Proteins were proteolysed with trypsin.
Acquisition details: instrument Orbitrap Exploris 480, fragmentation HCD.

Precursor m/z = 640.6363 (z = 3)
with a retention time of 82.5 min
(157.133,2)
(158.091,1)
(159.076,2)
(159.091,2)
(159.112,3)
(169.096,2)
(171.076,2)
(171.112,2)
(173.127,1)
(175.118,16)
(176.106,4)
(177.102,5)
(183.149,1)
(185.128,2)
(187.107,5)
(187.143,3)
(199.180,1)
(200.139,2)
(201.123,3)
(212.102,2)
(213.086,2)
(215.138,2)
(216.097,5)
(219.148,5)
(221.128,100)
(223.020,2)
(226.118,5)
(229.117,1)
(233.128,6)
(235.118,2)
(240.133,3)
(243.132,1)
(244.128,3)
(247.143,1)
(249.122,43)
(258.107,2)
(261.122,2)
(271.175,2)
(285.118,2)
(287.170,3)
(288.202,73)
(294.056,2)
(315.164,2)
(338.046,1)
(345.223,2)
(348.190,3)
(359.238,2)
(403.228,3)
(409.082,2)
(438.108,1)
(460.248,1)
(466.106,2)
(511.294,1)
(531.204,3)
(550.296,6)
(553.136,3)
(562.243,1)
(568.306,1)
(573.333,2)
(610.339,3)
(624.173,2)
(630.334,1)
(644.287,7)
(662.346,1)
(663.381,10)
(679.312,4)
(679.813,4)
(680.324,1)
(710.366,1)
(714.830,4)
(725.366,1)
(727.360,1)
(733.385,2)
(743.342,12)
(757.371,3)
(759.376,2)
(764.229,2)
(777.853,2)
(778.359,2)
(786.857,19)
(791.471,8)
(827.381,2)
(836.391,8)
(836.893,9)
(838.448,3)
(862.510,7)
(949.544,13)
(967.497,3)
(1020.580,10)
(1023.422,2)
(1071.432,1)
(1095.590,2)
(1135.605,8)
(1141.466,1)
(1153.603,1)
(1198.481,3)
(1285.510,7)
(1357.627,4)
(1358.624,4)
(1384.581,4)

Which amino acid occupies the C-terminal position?
That is arginine (R).

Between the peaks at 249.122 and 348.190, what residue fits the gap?
The residue mass of valine (V) is 99.068, which matches the gap of 99.068.

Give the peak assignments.
| m/z | ion |
|---|---|
| 175.118 | y1 |
| 288.202 | y2 |
| 403.228 | y3 |
| 550.296 | y4 |
| 663.381 | y5 |
| 791.471 | y6 |
| 862.510 | y7 |
| 949.544 | y8 |
| 1020.580 | y9 |
| 1135.605 | y10 |
| 568.306 | y10^2 |
| 1357.627 | y11 |
| 679.312 | y11^2 |
| 714.830 | y12^2 |
| 743.342 | y13^2 |
| 786.857 | y14^2 |
| 836.391 | y15^2 |
| 249.122 | b2 |
| 348.190 | b3 |
| 158.091 | y1-NH3 |
| 271.175 | y2-NH3 |
| 777.853 | y14-H2O^2 |
| 827.381 | y15-H2O^2 |
| 221.128 | a2 |
| 159.076 | int. AS |
| 159.112 | int. VS-CO |
| 169.096 | int. VS-H2O |
| 187.107 | int. VS |
| 200.139 | int. AK |
| 201.123 | int. DI-CO |
| 216.097 | int. SGA |
| 219.148 | int. FV-CO |
| 226.118 | int. VSG-H2O |
| 229.117 | int. DI |
| 244.128 | int. VSG |
| 247.143 | int. FV |
| 287.170 | int. SAK |
| 294.056 | int. AC[+119.0041] |
| 315.164 | int. VSGA |
| 338.046 | int. C[+119.0041]D |
| 409.082 | int. AC[+119.0041]D |
| 438.108 | int. SGAC[+119.0041] |
| 466.106 | int. GAC[+119.0041]D |
| 679.813 | y11^2 13C |
| 778.359 | y14-H2O^2 13C |
| 836.893 | y15^2 13C |
| 1358.624 | y11 13C |

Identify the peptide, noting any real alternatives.
TFVSGAC[+119.0041]DASAKLFDIR, 90%

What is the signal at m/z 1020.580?
m/z 1020.580 is assigned as y9, that is, the last 9 residues (ASAKLFDIR), charge 1+.